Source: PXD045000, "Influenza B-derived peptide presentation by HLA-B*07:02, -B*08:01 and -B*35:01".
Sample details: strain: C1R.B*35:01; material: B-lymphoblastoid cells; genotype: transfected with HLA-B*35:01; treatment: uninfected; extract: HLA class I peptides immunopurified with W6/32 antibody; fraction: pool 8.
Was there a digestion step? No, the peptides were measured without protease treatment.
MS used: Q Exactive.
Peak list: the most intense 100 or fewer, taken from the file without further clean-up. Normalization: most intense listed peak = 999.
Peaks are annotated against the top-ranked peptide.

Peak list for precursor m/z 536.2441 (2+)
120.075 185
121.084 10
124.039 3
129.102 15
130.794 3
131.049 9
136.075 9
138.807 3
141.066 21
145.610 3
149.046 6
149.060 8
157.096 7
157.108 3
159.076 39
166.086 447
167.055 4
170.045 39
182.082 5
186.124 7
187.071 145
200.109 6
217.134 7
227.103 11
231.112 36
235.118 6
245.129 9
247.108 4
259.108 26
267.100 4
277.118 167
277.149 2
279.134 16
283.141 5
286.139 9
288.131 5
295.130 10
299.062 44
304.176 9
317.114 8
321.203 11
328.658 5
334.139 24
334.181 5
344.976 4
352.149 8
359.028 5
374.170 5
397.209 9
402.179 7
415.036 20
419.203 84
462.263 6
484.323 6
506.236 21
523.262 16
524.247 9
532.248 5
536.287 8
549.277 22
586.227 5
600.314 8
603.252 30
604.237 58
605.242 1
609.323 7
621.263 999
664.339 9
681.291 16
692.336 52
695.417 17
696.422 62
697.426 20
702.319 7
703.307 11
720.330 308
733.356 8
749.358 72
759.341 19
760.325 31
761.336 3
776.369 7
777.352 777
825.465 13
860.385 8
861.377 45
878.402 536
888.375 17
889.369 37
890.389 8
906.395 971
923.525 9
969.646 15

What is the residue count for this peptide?
It has 9 residues.

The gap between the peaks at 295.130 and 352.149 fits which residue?
The difference is 57.019, which corresponds to glycine (G), residue mass 57.021.

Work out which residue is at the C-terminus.
Phenylalanine, symbol F.

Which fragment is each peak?
* 166.086 = y1+
* 295.130 = y2+
* 352.149 = y3+
* 304.176 = b2+
* 419.203 = b3+
* 506.236 = b4+
* 621.263 = b5+
* 720.330 = b6+
* 777.352 = b7+
* 906.395 = b8+
* 277.118 = y2-H2O+
* 334.139 = y3-H2O+
* 402.179 = b3-NH3+
* 603.252 = b5-H2O+
* 604.237 = b5-NH3+
* 702.319 = b6-H2O+
* 703.307 = b6-NH3+
* 759.341 = b7-H2O+
* 760.325 = b7-NH3+
* 889.369 = b8-NH3+
* 692.336 = a6+
* 749.358 = a7+
* 878.402 = a8+
* 129.102 = int(VG-CO)
* 157.096 = int(VG)
* 159.076 = int(GE-CO)
* 187.071 = int(GE)
* 286.139 = int(VGE)
* 605.242 = b5-NH3+ 13C

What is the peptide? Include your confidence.
1) RFDSDVGEF (99%)